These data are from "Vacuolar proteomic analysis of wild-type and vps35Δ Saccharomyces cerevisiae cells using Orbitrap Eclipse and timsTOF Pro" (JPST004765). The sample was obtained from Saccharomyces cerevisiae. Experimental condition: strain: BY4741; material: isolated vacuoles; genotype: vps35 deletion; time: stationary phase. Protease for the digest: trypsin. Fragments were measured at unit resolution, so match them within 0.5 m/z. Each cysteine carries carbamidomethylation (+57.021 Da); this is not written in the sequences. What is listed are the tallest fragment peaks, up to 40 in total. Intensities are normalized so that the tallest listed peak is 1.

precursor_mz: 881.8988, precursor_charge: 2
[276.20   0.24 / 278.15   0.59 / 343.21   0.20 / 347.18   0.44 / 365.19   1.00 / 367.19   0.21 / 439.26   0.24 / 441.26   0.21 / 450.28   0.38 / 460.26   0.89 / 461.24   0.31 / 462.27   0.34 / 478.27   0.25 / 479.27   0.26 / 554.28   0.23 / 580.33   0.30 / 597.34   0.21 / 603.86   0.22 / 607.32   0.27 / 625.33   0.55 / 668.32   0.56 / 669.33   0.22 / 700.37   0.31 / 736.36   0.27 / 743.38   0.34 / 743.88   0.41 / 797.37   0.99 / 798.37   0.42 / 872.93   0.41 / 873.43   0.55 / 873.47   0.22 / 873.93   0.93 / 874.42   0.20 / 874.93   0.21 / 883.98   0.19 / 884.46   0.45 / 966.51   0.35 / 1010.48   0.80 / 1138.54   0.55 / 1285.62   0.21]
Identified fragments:
276.20,y2 +EK
439.26,y3 +Y
554.28,y4 +D
668.32,y5 +N
797.37,y6 +E
1010.48,y8 +NV
1138.54,y9 +Q
1285.62,y10 +F
743.38,y12(2+) +SL
278.15,b2 +YN
365.19,b3 +S
478.27,b4 +L
625.33,b5 +F
966.51,b8 +QNV
347.18,b3-18
460.26,b4-18
607.32,b5-18
736.36,b6-17
450.28,a4
597.34,a5
872.93,prec-18(2+)
461.24,b4-18 M+1
669.33,y5 M+1
798.37,y6 M+1
Interpretation: YNSLFQNVENDYEK
Match probability: 0.99
Modified residues: none
Molecular formula: C78H111N19O28
Error: -0.9 ppm
Matched intensity: 67%
Bond coverage: 10 of 13
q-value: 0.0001
Organism: Saccharomyces cerevisiae
Precursor neutral mass: 1761.783 Da